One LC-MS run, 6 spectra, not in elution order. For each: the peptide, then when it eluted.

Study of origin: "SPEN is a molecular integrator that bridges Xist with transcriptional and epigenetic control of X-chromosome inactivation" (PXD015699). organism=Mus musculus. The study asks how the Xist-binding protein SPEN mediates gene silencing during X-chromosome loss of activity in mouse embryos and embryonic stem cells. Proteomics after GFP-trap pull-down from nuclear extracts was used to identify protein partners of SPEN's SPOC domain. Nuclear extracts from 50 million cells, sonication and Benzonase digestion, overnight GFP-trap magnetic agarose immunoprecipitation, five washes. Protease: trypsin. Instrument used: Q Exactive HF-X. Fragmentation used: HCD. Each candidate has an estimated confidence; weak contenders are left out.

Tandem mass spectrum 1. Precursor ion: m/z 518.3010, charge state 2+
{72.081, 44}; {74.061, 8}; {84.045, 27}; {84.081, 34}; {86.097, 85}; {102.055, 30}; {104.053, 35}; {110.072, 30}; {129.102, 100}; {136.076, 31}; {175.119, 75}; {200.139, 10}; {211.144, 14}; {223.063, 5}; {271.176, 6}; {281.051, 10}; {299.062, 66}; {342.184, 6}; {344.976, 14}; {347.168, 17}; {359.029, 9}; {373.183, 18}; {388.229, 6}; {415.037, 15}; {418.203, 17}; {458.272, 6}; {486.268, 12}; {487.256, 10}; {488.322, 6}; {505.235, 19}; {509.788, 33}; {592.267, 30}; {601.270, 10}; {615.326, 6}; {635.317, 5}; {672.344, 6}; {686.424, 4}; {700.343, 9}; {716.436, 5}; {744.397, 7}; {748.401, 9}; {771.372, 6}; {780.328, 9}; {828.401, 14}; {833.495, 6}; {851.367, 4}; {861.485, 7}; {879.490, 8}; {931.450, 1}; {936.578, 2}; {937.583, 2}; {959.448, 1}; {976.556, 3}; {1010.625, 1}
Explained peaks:
175.119  y1
488.322  y4
716.436  y6
879.490  y7
635.317  b5
748.401  b6
861.485  b7
271.176  y2-NH3
833.495  a7
509.788  prec-NH3^2
72.081  imm. V
84.045  imm. E-H2O
86.097  imm. L/I
102.055  imm. E
136.076  imm. Y
Peptide matches:
1. RYVESLLR [near certain]
RT (min): 37.8

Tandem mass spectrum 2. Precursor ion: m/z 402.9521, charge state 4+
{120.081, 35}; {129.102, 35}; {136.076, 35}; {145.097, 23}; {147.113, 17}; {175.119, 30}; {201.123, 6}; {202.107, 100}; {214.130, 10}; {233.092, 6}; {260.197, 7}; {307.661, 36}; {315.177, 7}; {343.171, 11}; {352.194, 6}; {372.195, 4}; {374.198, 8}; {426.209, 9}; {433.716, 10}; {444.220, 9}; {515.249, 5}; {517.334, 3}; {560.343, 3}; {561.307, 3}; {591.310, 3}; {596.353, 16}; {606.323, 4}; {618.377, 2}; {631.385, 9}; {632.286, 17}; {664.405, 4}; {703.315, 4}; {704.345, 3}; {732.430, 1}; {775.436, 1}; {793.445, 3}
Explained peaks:
147.113  y1
260.197  y2
517.334  y4
664.405  y5
793.445  y6
214.130  b2
343.171  b3
444.220  b4
129.102  y1-H2O
775.436  y6-H2O
426.209  b4-H2O
315.177  a3
120.081  imm. F
Peptide matches:
1. RGETENEEFEKLK [near certain]
RT (min): 27.8

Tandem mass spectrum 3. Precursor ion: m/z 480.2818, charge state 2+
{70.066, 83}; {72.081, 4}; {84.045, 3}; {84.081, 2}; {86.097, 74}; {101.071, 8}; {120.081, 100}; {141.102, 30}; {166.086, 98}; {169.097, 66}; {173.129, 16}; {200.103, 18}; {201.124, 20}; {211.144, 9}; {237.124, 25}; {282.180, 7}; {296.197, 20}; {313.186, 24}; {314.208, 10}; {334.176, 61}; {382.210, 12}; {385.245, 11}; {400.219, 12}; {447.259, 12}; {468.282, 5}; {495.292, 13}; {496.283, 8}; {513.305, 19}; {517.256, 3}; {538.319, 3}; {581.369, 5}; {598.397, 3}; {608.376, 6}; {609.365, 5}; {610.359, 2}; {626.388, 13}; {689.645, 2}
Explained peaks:
166.086  y1
237.124  y2
334.176  y3
447.259  y4
201.124  b2
314.208  b3
385.245  b4
513.305  b5
626.388  b6
296.197  b3-H2O
495.292  b5-H2O
496.283  b5-NH3
608.376  b6-H2O
609.365  b6-NH3
173.129  a2
598.397  a6
141.102  PA-CO internal
169.097  PA internal
200.103  AQ internal
211.144  LP internal
282.180  LPA internal
313.186  LAQ internal
400.219  SLAQ internal
70.066  imm. P
84.045  imm. Q-NH3
86.097  imm. L/I
101.071  imm. Q
120.081  imm. F
Peptide matches:
1. LSLAQLPAF [near certain]
RT (min): 93.6

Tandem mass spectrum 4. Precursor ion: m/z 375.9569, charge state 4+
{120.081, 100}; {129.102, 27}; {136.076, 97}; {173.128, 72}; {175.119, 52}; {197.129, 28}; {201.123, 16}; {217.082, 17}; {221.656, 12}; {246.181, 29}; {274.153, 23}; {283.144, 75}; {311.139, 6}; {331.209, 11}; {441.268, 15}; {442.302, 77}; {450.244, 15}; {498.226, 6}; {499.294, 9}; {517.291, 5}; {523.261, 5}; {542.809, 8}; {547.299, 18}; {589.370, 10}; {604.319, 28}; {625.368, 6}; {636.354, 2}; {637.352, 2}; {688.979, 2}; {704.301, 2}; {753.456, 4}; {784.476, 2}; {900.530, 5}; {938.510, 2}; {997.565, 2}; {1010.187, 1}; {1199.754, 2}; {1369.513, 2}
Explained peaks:
625.368  y5
753.456  y6
900.530  y7
499.294  y8^2
542.809  y9^2
201.123  b2
129.102  y1-H2O
604.319  b11-H2O^2
173.128  a2
120.081  imm. F
Peptide matches:
1. SLSESPFKVHLEK [near certain]
RT (min): 41.5

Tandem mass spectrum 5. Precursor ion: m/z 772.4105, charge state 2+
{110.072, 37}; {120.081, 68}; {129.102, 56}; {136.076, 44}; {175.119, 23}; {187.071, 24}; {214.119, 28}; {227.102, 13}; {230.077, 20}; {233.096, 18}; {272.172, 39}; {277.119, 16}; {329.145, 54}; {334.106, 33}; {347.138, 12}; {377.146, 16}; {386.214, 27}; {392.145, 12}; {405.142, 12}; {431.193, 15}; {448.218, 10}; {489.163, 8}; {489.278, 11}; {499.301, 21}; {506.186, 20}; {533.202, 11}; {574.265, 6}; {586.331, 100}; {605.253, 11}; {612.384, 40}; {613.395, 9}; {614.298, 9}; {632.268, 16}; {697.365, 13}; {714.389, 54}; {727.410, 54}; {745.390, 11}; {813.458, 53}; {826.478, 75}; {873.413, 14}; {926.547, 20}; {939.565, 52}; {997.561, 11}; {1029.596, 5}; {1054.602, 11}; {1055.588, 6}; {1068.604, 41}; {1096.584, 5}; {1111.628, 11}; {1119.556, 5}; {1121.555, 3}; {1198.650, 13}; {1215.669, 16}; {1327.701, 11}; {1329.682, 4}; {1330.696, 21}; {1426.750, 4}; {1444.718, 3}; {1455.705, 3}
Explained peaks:
175.119  y1
272.172  y2
386.214  y3
499.301  y4
612.384  y5
727.410  y6
826.478  y7
939.565  y8
1068.604  y9
1215.669  y10
1330.696  y11
214.119  b2
329.145  b3
605.253  b5
1198.650  y10-NH3
1426.750  y12-H2O
230.077  ND internal
277.119  FE internal
377.146  NDF internal
392.145  DFE internal
506.186  NDFE internal
120.081  imm. F
Peptide matches:
1. VNDFEIVDILNPR [near certain]
RT (min): 88.0

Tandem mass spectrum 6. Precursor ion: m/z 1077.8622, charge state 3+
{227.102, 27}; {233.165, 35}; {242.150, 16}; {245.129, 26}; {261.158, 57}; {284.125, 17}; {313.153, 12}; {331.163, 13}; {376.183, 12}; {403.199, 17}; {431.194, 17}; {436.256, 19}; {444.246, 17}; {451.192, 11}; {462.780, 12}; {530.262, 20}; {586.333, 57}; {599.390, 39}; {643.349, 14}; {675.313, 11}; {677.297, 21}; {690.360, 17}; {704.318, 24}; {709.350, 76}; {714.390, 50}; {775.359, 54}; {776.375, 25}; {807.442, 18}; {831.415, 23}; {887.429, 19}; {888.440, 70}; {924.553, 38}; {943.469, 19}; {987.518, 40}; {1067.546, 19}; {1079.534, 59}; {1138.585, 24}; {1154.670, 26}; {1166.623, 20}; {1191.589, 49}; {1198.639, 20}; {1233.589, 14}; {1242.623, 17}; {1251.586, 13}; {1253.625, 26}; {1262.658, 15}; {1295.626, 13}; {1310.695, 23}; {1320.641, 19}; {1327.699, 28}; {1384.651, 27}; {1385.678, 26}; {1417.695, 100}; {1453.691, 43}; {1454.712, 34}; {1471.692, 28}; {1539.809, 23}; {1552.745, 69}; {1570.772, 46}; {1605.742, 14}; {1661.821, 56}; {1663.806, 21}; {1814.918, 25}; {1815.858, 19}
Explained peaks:
261.158  y2
376.183  y3
704.318  y6
775.359  y7
888.440  y8
987.518  y9
1191.589  y11
1320.641  y12
1417.695  y13
709.350  y13^2
1661.821  y15
831.415  y15^2
331.163  b3
444.246  b4
1067.546  b9
1138.585  b10
1253.625  b11
1384.651  b12
1471.692  b13
1570.772  b14
1814.918  b16
1385.678  y25-H2O^2
313.153  b3-H2O
1453.691  b13-H2O
1552.745  b14-H2O
227.102  PE internal
242.150  QL internal
245.129  PF internal
284.125  PEG internal
431.194  FPEG internal
530.262  PEGFV internal
643.349  PEGFVI internal
675.313  PFPEGF internal
Peptide matches:
1. TTQLIEMLHADMSVPFPEGFVIANDVDNK [near certain]
RT (min): 101.4